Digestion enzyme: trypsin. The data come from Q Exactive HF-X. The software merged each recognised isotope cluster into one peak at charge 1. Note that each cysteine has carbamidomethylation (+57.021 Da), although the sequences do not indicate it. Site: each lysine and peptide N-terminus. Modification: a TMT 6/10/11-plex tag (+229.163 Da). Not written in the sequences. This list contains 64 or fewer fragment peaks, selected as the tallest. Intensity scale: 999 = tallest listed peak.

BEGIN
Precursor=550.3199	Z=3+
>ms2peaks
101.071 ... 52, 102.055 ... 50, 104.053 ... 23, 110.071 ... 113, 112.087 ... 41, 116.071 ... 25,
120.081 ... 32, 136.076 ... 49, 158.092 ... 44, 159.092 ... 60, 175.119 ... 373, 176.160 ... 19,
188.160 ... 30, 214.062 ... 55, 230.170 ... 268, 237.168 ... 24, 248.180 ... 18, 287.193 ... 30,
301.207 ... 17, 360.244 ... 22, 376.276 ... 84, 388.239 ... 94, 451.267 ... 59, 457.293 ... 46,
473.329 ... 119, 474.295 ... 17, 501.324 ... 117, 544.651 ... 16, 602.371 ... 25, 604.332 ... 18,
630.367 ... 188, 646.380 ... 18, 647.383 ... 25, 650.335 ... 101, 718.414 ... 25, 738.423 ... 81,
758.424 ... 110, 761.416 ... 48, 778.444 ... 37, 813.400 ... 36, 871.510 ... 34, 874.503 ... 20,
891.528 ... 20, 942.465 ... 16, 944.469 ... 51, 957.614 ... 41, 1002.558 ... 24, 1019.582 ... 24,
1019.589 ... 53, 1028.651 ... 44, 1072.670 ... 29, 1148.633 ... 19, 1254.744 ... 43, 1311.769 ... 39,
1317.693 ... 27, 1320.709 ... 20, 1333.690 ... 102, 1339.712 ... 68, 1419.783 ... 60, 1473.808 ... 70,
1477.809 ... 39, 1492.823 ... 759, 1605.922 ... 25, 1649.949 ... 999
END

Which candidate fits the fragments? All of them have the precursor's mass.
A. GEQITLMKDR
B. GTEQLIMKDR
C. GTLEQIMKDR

Answer: C, GTLEQIMKDR.

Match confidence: very high, 99%
Fragment assignments:
  175.119 y1+
  778.444 y4+
  891.528 y5+
  1019.589 y6+
  1148.633 y7+
  287.193 b1+
  388.239 b2+
  501.324 b3+
  630.367 b4+
  758.424 b5+
  871.510 b6+
  1002.558 b7+
  158.092 y1-NH3+
  761.416 y4-NH3+
  874.503 y5-NH3+
  360.244 a2+
  473.329 a3+
  602.371 a4+
  544.651 parent-NH3+++
  604.332 int(MKD)
  101.071 immonium Q
  102.055 immonium E
  104.053 immonium M
  112.087 immonium R-NH3
  230.170 tag ion